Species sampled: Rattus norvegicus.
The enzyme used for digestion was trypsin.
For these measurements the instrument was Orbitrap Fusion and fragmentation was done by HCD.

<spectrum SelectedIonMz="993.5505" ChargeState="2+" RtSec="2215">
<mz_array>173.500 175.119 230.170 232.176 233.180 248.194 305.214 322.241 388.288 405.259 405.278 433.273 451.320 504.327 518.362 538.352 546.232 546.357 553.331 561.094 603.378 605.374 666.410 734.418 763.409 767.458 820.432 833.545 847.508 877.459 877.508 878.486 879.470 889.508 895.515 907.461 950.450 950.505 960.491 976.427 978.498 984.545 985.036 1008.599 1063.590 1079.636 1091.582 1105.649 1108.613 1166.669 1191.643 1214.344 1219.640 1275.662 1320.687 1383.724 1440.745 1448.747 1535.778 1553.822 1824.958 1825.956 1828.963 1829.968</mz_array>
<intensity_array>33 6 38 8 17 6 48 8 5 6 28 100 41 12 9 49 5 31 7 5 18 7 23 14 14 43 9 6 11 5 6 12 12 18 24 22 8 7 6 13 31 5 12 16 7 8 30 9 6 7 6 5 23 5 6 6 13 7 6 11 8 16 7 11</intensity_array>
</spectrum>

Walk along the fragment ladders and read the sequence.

For the precursor at m/z 993.5505 in charge state 2+, the neutral mass is 1985.086 Da.

y series, read from the C-terminus, starting from water plus a proton (19.018):
y1 451.320: +432.302 = K(+304.21)
y2 538.352: +87.032 = S
y3 666.410: +128.058 = Q
y4 767.458: +101.048 = T
y5 895.515: +128.057 = Q
y6 1008.599: +113.084 = L/I
y7 1079.636: +71.037 = A
y8 1166.669: +87.033 = S
y10 1383.724: +217.055 = a gap (could be C(+57.02) + G, in either order)
y11 1440.745: +57.021 = G
y12 1553.822: +113.077 = L/I
Delta (MH+ - last y): 432.27 = Q with the terminal +304.21

b ions, from the N-terminus, starting at a proton (1.007):
b1 433.273: +432.266 = Q with the terminal +304.21
b2 546.357: +113.084 = L/I
b3 603.378: +57.021 = G
b4 763.409: +160.031 = C(+57.02)
b5 820.432: +57.023 = G
b6 907.461: +87.029 = S
b7 978.498: +71.037 = A
b8 1091.582: +113.084 = L/I
b9 1219.640: +128.058 = Q
b10 1320.687: +101.047 = T
b11 1448.747: +128.060 = Q
b12 1535.778: +87.031 = S
Gap from the last b ion to MH+ - H2O: 432.31 = K(+304.21)

For the matched peptide, (+304.21)-QLGC(+57.02)GSALQTQSK(+304.21), the calculated mass is 1985.086 Da. These steps cannot tell L from I.

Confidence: almost certain
Fragment annotation:
| m/z | ion |
|---|---|
| 305.214 | tag ion |
| 405.278 | a1 |
| 433.273 | b1 |
| 451.320 | y1 |
| 518.362 | a2 |
| 538.352 | y2 |
| 546.357 | b2 |
| 603.378 | b3 |
| 666.410 | y3 |
| 763.409 | b4 |
| 767.458 | y4 |
| 820.432 | b5 |
| 877.508 | y5-18 |
| 878.486 | y5-17 |
| 879.470 | a6 |
| 895.515 | y5 |
| 907.461 | b6 |
| 950.505 | a7 |
| 960.491 | b7-18 |
| 978.498 | b7 |
| 984.545 | p-18(2+) |
| 985.036 | p-17(2+) |
| 1008.599 | y6 |
| 1063.590 | a8 |
| 1079.636 | y7 |
| 1091.582 | b8 |
| 1166.669 | y8 |
| 1191.643 | a9 |
| 1219.640 | b9 |
| 1320.687 | b10 |
| 1383.724 | y10 |
| 1440.745 | y11 |
| 1448.747 | b11 |
| 1535.778 | b12 |
| 1553.822 | y12 |